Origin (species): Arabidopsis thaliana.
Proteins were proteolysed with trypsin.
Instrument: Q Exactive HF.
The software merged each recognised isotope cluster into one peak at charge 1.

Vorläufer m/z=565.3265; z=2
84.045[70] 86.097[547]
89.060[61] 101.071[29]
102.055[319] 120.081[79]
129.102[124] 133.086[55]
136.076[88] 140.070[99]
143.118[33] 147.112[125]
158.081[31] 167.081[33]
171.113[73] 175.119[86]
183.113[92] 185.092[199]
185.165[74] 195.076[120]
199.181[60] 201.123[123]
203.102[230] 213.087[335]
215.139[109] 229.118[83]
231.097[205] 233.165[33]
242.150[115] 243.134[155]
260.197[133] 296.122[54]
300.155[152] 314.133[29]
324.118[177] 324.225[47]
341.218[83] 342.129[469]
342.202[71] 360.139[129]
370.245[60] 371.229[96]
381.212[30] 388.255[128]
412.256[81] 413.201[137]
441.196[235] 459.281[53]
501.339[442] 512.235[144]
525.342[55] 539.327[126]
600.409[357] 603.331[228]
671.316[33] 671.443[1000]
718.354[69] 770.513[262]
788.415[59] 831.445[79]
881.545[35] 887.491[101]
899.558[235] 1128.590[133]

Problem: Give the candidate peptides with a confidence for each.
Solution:
* ETEVAVLQLK, 99%

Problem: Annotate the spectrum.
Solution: 147.112 is y1; 260.197 is y2; 388.255 is y3; 501.339 is y4; 600.409 is y5; 671.443 is y6; 770.513 is y7; 899.558 is y8; 231.097 is b2; 360.139 is b3; 129.102 is y1-H2O; 370.245 is y3-H2O; 371.229 is y3-NH3; 881.545 is y8-H2O; 213.087 is b2-H2O; 342.129 is b3-H2O; 441.196 is b4-H2O; 512.235 is b5-H2O; 102.055 is a1; 203.102 is a2; 143.118 is int(VA-CO); 171.113 is int(VA); 201.123 is int(EV-CO); 229.118 is int(EV); 242.150 is int(LQ); 300.155 is int(EVA); 341.218 is int(VLQ); 412.256 is int(AVLQ); 84.045 is imm(E-H2O); 86.097 is imm(L/I); 101.071 is imm(Q)

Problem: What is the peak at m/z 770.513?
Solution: m/z 770.513 represents y7, namely the last 7 residues (VAVLQLK), charge 1+.

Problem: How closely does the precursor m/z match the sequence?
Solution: Taking 565.3268 as the calculated m/z, the error equals -0.5 ppm.